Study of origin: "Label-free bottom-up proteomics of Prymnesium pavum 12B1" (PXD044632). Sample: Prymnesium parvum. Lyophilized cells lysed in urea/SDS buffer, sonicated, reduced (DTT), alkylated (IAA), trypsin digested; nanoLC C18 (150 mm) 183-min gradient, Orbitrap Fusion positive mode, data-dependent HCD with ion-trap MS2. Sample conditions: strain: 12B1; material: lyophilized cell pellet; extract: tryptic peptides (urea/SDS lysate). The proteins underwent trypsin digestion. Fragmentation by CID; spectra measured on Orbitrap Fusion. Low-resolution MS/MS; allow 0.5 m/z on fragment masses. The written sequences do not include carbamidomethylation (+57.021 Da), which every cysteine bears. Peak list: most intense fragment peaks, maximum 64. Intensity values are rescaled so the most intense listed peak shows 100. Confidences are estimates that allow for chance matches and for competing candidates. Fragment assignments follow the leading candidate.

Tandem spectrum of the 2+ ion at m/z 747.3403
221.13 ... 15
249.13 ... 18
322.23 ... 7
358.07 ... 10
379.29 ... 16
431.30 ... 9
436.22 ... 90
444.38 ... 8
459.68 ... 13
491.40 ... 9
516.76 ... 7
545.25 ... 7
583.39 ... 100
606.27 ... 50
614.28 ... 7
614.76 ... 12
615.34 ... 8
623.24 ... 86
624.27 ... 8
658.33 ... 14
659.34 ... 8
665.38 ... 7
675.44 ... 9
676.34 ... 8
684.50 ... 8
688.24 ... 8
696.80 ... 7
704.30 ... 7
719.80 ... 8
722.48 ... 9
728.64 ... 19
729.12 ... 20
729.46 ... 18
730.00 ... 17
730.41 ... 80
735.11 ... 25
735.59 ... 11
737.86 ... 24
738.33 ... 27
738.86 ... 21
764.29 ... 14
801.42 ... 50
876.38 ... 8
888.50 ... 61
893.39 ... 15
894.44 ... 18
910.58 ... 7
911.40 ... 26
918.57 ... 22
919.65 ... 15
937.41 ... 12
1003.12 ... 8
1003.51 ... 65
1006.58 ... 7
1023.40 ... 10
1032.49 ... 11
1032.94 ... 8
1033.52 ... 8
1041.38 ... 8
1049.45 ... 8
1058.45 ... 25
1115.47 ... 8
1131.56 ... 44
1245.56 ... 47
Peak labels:
221.13,a2
249.13,b2
322.23,y2
379.29,y3
436.22,y4
583.39,y5
606.27,b5
614.28,y11-H2O²⁺
623.24,y11²⁺
665.38,a6
696.80,y12²⁺
730.41,y6
738.33,parent-H2O²⁺
764.29,b7
801.42,y7
888.50,y8
893.39,b8-H2O
894.44,b8-NH3
911.40,b8
1003.51,y9
1041.38,b9-NH3
1058.45,b9
1115.47,b10
1131.56,y10
1245.56,y11
Plausible peptides:
1. TFNQDSAFFGGFR	high, 99%
Mods: none
Chemical formula: C69H92N18O20
Theoretical neutral mass: 1492.6735 Da
Precursor mass error: -5.0 ppm
Bond coverage: 11 of 12
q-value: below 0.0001
Taxon: Prymnesium parvum